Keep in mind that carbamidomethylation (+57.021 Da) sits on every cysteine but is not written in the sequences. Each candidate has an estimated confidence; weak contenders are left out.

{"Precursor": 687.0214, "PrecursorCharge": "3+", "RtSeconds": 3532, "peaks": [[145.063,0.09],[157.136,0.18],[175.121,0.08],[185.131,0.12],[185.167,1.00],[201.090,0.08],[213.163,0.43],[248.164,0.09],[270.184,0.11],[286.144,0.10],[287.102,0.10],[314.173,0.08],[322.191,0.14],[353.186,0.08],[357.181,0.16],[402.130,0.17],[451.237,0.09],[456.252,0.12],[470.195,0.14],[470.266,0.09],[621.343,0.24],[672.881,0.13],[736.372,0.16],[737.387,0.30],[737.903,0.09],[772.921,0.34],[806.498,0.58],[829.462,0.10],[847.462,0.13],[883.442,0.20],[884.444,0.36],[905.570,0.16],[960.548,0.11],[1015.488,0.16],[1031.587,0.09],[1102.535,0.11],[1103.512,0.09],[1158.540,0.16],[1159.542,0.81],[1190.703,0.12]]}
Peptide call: DGNDLAEIEAAIEAAKAETK
Assignment confidence: probable, 90%
Lower-ranked matches: none found
Mods: none
Molecular formula: C86H143N23O35
Share of listed intensity explained: 18%
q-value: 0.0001
Protein match: Transketolase (tkt, A0AAW9JZU0)
Protein positions: 219-238
Species: Carnobacterium maltaromaticum
Measured neutral mass: 2058.042 Da
Peak assignments:
* 772.921 = y15++
* 402.130 = b4
* 672.881 = y13++
* 847.462 = y8
* 960.548 = y9
* 287.102 = b3
* 829.462 = y16++
* 1031.587 = y10
* 145.063 = a2
* 248.164 = y2
* 314.173 = int. LAE
Another precursor seems to contribute: VLGSMFDGIEFR/2 at m/z 685.85, with y1 175.121, b2 213.163, b3 270.184, y2 322.191, y3 451.237, y5 621.343, y6 736.372, y7 883.442, y10 1158.540

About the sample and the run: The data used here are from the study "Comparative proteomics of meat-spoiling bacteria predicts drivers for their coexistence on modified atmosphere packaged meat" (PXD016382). Sample conditions: material: bacterial cells; medium: meat simulation medium; time: exponential growth phase. Proteolytic enzyme: trypsin. Tandem mass spectra were obtained on Q Exactive HF-X by means of HCD fragmentation.